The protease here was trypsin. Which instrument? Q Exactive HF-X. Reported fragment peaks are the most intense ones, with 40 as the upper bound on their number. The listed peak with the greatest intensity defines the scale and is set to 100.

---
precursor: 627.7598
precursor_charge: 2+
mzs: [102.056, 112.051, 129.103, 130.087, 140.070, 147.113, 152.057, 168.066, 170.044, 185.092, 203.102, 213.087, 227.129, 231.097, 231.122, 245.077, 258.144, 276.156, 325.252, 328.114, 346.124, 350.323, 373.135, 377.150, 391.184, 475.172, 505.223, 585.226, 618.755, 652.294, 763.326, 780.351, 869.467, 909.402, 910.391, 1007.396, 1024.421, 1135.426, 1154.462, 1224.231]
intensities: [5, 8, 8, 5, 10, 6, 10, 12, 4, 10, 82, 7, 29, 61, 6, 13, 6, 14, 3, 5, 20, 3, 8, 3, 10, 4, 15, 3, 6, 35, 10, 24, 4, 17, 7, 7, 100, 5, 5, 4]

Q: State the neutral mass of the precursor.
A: Neutral mass: 1253.505 Da; formula: (m/z − 1.00728) × 2.

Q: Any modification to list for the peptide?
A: No.

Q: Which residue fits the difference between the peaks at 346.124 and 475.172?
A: The observed gap, 129.048, agrees with the residue mass of glutamate (E), 129.043.

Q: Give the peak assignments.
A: 102.056 imm E, 129.103 y1-18, 130.087 y1-17, 147.113 y1, 203.102 a2, 213.087 b2-18, 231.097 b2, 245.077 internal-ED, 258.144 y2-18, 276.156 y2, 328.114 b3-18, 346.124 b3, 373.135 internal-DEQ, 391.184 y3, 475.172 b4, 505.223 y4, 618.755 precursor-18^2, 652.294 y5, 763.326 y6-17, 780.351 y6, 909.402 y7, 1007.396 y8-17, 1024.421 y8

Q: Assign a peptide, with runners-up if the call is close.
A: TEDEQFNDEK (0.99)

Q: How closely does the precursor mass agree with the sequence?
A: The theoretical m/z is 627.7597, which gives an error of +0.2 ppm.

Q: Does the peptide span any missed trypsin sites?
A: Count: 0.

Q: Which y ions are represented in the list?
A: y1, y2, y3, y4, y5, y6, y7 and y8.